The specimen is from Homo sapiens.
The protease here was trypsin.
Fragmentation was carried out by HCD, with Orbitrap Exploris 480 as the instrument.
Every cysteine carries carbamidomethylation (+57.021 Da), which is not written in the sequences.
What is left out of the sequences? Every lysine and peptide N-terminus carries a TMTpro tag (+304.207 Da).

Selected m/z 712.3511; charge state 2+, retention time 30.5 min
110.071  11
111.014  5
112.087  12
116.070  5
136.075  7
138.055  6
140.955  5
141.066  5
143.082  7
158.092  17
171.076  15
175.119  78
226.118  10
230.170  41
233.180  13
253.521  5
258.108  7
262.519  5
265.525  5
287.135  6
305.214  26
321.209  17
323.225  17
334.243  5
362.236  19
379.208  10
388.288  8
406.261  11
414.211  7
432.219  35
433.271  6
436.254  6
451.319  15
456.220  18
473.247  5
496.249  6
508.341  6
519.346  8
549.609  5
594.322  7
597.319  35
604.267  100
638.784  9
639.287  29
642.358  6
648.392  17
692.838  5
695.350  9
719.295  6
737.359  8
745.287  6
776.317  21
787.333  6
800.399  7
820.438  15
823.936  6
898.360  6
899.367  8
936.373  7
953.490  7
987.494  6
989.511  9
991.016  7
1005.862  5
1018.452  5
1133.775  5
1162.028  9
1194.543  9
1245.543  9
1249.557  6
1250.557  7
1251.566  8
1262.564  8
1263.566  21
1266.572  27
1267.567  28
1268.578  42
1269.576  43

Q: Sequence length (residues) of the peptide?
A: The peptide has 10 residues.

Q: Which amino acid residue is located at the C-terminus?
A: That is arginine (R).

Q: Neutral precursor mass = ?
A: It is 1422.688 Da, since (m/z − 1.00728) × 2 gives that value.

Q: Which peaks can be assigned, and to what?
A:
| m/z | ion |
|---|---|
| 604.267 | y5 |
| 175.119 | y1 |
| 432.219 | y3 |
| 305.214 | tag ion |
| 776.317 | y7 |
| 158.092 | y1-NH3 |
| 648.392 | b3 |
| 820.438 | b5 |
| 112.087 | immonium R-NH3 |
| 406.261 | b1 |
| 519.346 | b2 |
| 414.211 | y3-H2O |
| 719.295 | y6 |
| 287.135 | y2-NH3 |
| 1018.452 | y9 |

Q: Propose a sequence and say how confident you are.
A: TLEGDGDQER - firm

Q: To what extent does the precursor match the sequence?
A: Computed m/z 712.3528, giving -2.5 ppm error.

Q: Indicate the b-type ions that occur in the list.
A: b1, b2, b3 and b5.

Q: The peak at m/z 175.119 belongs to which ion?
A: Peak at m/z 175.119, assigned y1: the last residue (R), charge 1+.

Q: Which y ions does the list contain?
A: y1, y3, y5, y6, y7 and y9.